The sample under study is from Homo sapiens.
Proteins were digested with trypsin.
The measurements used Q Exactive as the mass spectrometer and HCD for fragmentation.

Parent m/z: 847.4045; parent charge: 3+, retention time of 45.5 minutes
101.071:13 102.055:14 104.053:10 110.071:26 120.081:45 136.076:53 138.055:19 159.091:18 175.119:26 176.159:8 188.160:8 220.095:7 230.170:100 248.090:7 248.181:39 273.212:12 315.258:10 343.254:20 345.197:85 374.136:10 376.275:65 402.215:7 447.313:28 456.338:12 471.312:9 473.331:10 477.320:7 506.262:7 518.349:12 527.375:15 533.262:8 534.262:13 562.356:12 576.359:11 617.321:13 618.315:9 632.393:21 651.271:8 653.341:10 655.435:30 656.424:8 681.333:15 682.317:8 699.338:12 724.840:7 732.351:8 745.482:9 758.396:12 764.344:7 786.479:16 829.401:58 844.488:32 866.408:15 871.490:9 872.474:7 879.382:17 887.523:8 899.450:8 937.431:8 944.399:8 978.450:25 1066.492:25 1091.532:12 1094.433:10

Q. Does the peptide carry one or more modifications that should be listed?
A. Yes, a TMT 6/10/11-plex tag on the N-terminus and oxidation on M11.

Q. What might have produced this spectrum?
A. {"(+229.16)-ILAQMTGTEFM(+15.99)QDPDEEALR": "good, 90%"}

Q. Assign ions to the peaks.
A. immonium Q at 101.07, immonium E at 102.06, immonium M at 104.05, immonium F at 120.08, y1 at 175.12, whole tag at 230.17, a1 at 315.26, b1 at 343.25, b2 at 456.34, b3 at 527.38, y5 at 617.32, b4 at 655.44, y6 at 732.35, b5 at 786.48, y7 at 829.40, b6 at 887.52

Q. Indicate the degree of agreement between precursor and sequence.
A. Computed m/z 847.4119, giving -8.7 ppm error.

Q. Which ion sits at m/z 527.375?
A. m/z 527.375 = b3; the first 3 residues (ILA), charge 1+.